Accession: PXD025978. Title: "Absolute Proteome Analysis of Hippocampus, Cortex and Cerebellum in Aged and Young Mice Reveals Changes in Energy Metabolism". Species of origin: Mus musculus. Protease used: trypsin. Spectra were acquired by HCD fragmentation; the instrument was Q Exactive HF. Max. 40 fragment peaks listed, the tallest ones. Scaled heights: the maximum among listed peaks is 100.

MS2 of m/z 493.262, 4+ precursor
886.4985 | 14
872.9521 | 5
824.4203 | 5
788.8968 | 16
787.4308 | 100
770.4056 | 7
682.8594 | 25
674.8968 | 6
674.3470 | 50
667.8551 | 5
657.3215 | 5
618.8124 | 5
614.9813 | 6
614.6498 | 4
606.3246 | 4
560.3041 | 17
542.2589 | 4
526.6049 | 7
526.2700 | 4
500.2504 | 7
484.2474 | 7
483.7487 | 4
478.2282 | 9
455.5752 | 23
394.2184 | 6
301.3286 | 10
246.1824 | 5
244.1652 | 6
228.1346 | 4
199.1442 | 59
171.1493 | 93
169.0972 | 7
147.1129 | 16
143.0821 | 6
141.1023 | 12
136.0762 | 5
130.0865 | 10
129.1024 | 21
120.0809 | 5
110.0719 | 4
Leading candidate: KPPAPDPFARSSPRTSMK - 90%
Share of listed intensity explained: 35%
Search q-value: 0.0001
Protein: Rho-associated protein kinase 2 (Rock2, P70336)
Residues: 1351-1368
Neutral mass: 1969.019 Da
Peak assignments:
886.4985 | 14 (n/a)
872.9521 | 5 (y16++)
824.4203 | 5 (y15++)
788.8968 | 16 (y14++)
787.4308 | 100 (n/a)
770.4056 | 7 (n/a)
682.8594 | 25 (y12++)
674.8968 | 6 (n/a)
674.3470 | 50 (y12-NH3++)
667.8551 | 5 (n/a)
657.3215 | 5 (n/a)
618.8124 | 5 (n/a)
614.9813 | 6 (y17+++ M+1)
614.6498 | 4 (y17+++)
606.3246 | 4 (b6)
560.3041 | 17 (n/a)
542.2589 | 4 (n/a)
526.6049 | 7 (y14+++ M+1)
526.2700 | 4 (y14+++)
500.2504 | 7 (n/a)
484.2474 | 7 (n/a)
483.7487 | 4 (n/a)
478.2282 | 9 (internal PPAPD)
455.5752 | 23 (y12+++)
394.2184 | 6 (n/a)
301.3286 | 10 (n/a)
246.1824 | 5 (n/a)
244.1652 | 6 (n/a)
228.1346 | 4 (n/a)
199.1442 | 59 (n/a)
171.1493 | 93 (n/a)
169.0972 | 7 (n/a)
147.1129 | 16 (y1)
143.0821 | 6 (n/a)
141.1023 | 12 (n/a)
136.0762 | 5 (n/a)
130.0865 | 10 (y1-NH3)
129.1024 | 21 (y1-H2O)
120.0809 | 5 (imm F)
110.0719 | 4 (n/a)